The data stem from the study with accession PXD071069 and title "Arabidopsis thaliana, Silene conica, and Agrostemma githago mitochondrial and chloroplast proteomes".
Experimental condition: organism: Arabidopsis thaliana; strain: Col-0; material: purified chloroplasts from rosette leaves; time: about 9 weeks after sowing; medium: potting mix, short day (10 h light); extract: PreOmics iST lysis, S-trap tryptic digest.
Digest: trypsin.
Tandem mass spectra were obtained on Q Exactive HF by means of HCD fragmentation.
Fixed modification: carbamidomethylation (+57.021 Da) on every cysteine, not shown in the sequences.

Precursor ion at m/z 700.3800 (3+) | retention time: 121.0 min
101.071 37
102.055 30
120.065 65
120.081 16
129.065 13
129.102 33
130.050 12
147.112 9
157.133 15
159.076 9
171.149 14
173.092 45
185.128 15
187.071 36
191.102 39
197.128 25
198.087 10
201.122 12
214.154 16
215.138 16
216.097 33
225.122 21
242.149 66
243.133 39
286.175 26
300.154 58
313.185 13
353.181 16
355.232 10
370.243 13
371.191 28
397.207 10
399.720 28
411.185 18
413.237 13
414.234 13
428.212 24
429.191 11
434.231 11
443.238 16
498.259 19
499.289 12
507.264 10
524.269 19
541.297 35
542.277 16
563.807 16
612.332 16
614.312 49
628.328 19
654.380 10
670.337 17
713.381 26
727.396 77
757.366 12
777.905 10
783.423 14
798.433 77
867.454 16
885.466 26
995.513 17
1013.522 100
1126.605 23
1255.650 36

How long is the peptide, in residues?
Length: 19 residues.

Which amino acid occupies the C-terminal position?
It is threonine (T).

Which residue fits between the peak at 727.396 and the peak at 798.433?
The two peaks differ by 71.037; this matches alanine (A), residue mass 71.037.

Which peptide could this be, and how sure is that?
KQLEDIASQLELGEIQLAT (almost certain, 99%)

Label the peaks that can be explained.
imm Q = 101.071; y1-H2O = 102.055; y1 = 120.065; b2-H2O^2 = 120.081; internal-IA-CO = 157.133; internal-AS = 159.076; y2-H2O = 173.092; internal-IA = 185.128; internal-GE = 187.071; y2 = 191.102; internal-SQ-H2O = 198.087; internal-QL-CO = 214.154; internal-LE-CO = 215.138; internal-SQ = 216.097; internal-LE-H2O = 225.122; internal-QL = 242.149; internal-LE = 243.133; y3-H2O = 286.175; internal-DIA = 300.154; internal-QLA = 313.185; internal-QLE-H2O = 353.181; internal-IQL = 355.232; b3 = 370.243; internal-QLE = 371.191; b7^2 = 399.720; internal-LELG = 413.237; y4-H2O = 414.234; internal-GEIQ = 428.212; b8-H2O^2 = 434.231; b8^2 = 443.238; b9-H2O^2 = 498.259; b4 = 499.289; b9^2 = 507.264; b10^2 = 563.807; b5 = 614.312; b11^2 = 628.328; b13^2 = 713.381; b6 = 727.396; b14^2 = 777.905; b7 = 798.433; b8-H2O = 867.454; b8 = 885.466; b9-H2O = 995.513; b9 = 1013.522; b10 = 1126.605; b11 = 1255.650

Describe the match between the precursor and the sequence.
Compared with the calculated m/z (700.3792), the error amounts to +1.1 ppm.

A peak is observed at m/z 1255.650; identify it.
Ion: b11. m/z: 1255.650. Corresponds to the first 11 residues (KQLEDIASQLE), charge 1+.